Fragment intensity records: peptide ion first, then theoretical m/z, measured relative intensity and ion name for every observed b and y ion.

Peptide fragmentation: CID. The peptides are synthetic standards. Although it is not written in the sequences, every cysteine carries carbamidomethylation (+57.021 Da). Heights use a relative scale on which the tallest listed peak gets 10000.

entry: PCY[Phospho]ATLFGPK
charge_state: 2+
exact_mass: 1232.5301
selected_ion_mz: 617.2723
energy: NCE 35
mass_to_charge: [244.1656,258.0907,301.1870,448.2554,488.7306,501.1204,561.3395,568.7460,572.1575,662.3872,673.2051,733.4243,786.2892,933.3576,976.4540,990.3791,1087.4319,1136.4846]
relInt: [1500,2200,3701,2900,3899,2700,2500,10000,3301,1801,800,4299,1100,900,8901,900,400,3701]
assignment: ["y2","b2","y3","y4","y8²⁺","b3","y5","y9²⁺","b4","y6","b5","y7","b6","b7","y8","b8","b9","y9"]

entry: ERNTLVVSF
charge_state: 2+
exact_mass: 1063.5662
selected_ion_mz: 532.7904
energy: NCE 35
mass_to_charge: [166.0863,253.1183,352.1867,357.2007,400.1939,406.7349,450.2509,451.2551,501.2416,614.3256,713.3940,812.4625,899.4945]
relInt: [1500,7402,3201,200,500,800,4399,1100,300,2000,6602,10000,2000]
assignment: ["y1","y2","y3","b6²⁺","b3","b7²⁺","b8²⁺","y4","b4","b5","b6","b7","b8"]

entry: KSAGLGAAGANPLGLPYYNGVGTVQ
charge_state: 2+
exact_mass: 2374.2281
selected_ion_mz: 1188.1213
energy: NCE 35
mass_to_charge: [457.2769,560.3038,585.3355,656.3726,674.3468,769.9199,784.4312,837.4101,898.4741,908.4730,986.5180,995.5269,1000.4734,1015.0287,1065.5526,1097.5262,1108.6110,1115.0868,1165.6324,1210.6102,1267.6317,1278.7164,1375.7692,1477.7686,1538.8325,1591.8115,1701.8959,1719.8701,1790.9072,1815.9388,1872.9603,1918.9657,1972.0287]
relInt: [100,300,200,400,300,200,600,300,2000,100,500,200,200,200,400,8301,2000,1500,1400,500,1100,10000,200,1899,800,500,800,300,200,500,100,200,500]
assignment: ["b5","y6","b7","b8","y7","b17²⁺","b10","y8","b11","b19²⁺","b21²⁺","b12","y9","b22²⁺","b23²⁺","y10","b13","b24²⁺","b14","y11","y12","b15","b16","y14","b17","y15","b18","y17","y18","b19","b20","y20","b21"]

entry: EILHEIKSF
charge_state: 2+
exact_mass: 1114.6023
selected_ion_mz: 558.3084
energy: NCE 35
mass_to_charge: [166.0863,243.1339,253.1183,311.6634,356.2180,380.7030,381.2133,432.2529,437.2451,475.7689,493.2769,494.2973,622.3195,623.3399,735.4036,760.3988,863.4985,873.4828,950.5306,986.5670]
relInt: [1237,1959,8145,206,412,5771,5771,1649,9175,10000,3196,6187,4021,5771,7837,7319,7114,3506,721,206]
assignment: ["y1","b2","y2","b5²⁺","b3","y6²⁺","y3","b7²⁺","y7²⁺","b8²⁺","b4","y4","b5","y5","b6","y6","b7","y7","b8","y8"]

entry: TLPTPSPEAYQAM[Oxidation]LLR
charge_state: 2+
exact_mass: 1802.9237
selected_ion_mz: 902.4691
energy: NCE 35
mass_to_charge: [604.3106,696.3530,747.4182,795.4033,910.4815,981.5186,1207.6140,1294.6460,1391.6987,1492.7465,1589.7992]
relInt: [400,2500,100,10000,100,100,700,100,1500,100,200]
assignment: ["y10²⁺","y12²⁺","y6","y14²⁺","y7","y8","y10","y11","y12","y13","y14"]

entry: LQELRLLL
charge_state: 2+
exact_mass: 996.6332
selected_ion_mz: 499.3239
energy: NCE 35
mass_to_charge: [242.1499,245.1860,358.2700,371.1925,377.2345,378.7525,433.7766,442.7818,484.2766,514.3712,627.4552,640.3777,753.4617,756.4978,866.5458,884.5564]
relInt: [2900,600,200,700,2300,200,10000,1000,400,600,1300,800,2000,7202,1899,200]
assignment: ["b2","y2","y3","b3","b6²⁺","y6²⁺","b7²⁺","y7²⁺","b4","y4","y5","b5","b6","y6","b7","y7"]

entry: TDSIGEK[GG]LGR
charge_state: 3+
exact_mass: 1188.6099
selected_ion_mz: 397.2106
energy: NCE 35
mass_to_charge: [173.1159,175.1190,217.0819,232.1404,294.1848,304.1139,345.2245,358.7061,387.2169,417.1980,423.2036,443.7589,474.2195,479.7456,487.2749,544.7884,587.3624,603.2620,716.4050,773.4265,845.4000]
relInt: [900,300,3601,2900,2700,500,4099,400,6602,300,400,1600,200,500,10000,2800,500,500,200,800,100]
assignment: ["y3²⁺","y1","b2","y2","y4²⁺","b3","y3","y5²⁺","y6²⁺","b4","b7²⁺","y7²⁺","b5","b8²⁺","y8²⁺","y9²⁺","y4","b6","y5","y6","b7"]

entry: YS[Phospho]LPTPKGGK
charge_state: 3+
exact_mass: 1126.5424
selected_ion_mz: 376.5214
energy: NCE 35
mass_to_charge: [147.1128,243.6554,261.1557,294.1792,331.0690,342.7056,389.2507,399.2476,434.2042,444.1530,462.7150,482.7468,486.3035,491.2257,541.2058,587.3511,684.4039]
relInt: [794,1905,794,794,2064,8093,318,5240,10000,635,318,3810,1746,635,1429,476,794]
assignment: ["y1","y5²⁺","y3","y6²⁺","b2","y7²⁺","y4","y8²⁺","b7²⁺","b3","b8²⁺","y9²⁺","y5","b9²⁺","b4","y6","y7"]

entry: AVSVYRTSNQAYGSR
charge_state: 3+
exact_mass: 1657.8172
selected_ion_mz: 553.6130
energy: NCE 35
mass_to_charge: [171.1128,258.1448,319.1725,357.2133,482.2358,492.2307,570.2812,589.3016,651.8129,681.3315,701.3471,744.8631,795.3744]
relInt: [300,200,300,100,1000,200,400,500,2600,100,800,10000,100]
assignment: ["b2","b3","y3","b4","y4","y9²⁺","y10²⁺","b11²⁺","y11²⁺","y6","y12²⁺","y13²⁺","y7"]